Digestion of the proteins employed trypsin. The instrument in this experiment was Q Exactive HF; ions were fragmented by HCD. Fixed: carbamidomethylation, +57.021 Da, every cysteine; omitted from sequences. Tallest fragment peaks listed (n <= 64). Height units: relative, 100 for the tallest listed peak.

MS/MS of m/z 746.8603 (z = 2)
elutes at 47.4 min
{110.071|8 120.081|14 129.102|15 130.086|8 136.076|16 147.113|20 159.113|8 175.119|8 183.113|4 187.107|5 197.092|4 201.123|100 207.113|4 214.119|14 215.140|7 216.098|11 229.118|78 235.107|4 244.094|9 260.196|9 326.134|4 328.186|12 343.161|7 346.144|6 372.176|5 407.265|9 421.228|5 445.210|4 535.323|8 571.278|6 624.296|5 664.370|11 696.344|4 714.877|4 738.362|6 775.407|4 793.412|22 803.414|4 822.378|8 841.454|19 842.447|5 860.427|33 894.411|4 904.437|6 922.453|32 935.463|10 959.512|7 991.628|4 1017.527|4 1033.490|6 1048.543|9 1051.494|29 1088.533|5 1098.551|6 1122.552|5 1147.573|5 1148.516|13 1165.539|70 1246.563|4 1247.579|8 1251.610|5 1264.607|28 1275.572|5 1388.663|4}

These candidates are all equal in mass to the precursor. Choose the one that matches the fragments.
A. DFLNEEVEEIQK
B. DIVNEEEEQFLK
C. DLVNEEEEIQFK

Option B: DIVNEEEEQFLK. b and y ions matched to peaks: 1 for A, 13 for B and 11 for C.

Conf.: very strong
Identified fragments:
120.081 Imm-F
129.102 y1-H2O
130.086 y1-NH3
147.113 y1
201.123 a2
214.119 int. VN
216.098 int. NE-CO
229.118 b2
244.094 int. NE
260.196 y2
328.186 b3
343.161 int. VNE
407.265 y3
535.323 y4
571.278 b5
624.296 y10-NH3^2
664.370 y5
775.407 y6-H2O
793.412 y6
904.437 y7-H2O
922.453 y7
1033.490 y8-H2O
1051.494 y8
1148.516 y9-NH3
1165.539 y9
1247.579 y10-NH3
1264.607 y10